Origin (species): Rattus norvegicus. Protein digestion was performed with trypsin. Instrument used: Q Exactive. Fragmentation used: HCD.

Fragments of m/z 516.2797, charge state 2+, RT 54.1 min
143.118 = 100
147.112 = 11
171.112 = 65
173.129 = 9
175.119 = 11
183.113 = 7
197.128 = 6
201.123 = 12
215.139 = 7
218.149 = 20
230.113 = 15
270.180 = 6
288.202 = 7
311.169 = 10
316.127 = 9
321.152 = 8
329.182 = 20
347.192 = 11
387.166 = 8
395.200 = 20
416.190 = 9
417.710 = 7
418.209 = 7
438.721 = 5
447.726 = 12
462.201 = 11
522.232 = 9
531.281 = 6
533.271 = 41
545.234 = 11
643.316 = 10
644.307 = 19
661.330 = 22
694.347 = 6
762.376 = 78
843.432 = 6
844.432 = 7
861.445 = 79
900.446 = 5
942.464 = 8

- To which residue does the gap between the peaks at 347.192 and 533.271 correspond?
  Subtraction gives 186.079, which matches the residue mass of tryptophan (W) (186.079).

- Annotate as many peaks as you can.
  * 143.118 = a_2
* 147.112 = y_1
* 171.112 = b_2
* 201.123 = y_2-NH3
* 218.149 = y_2
* 230.113 = internal TQ
* 270.180 = b_3
* 316.127 = internal WE
* 329.182 = y_3-H2O
* 347.192 = y_3
* 387.166 = internal WEA
* 416.190 = internal TQW
* 533.271 = y_4
* 545.234 = internal TQWE
* 643.316 = y_5-H2O
* 644.307 = y_5-NH3
* 661.330 = y_5
* 762.376 = y_6
* 843.432 = y_7-H2O
* 861.445 = y_7

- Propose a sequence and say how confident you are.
  1) AVVTQWEAK (0.99)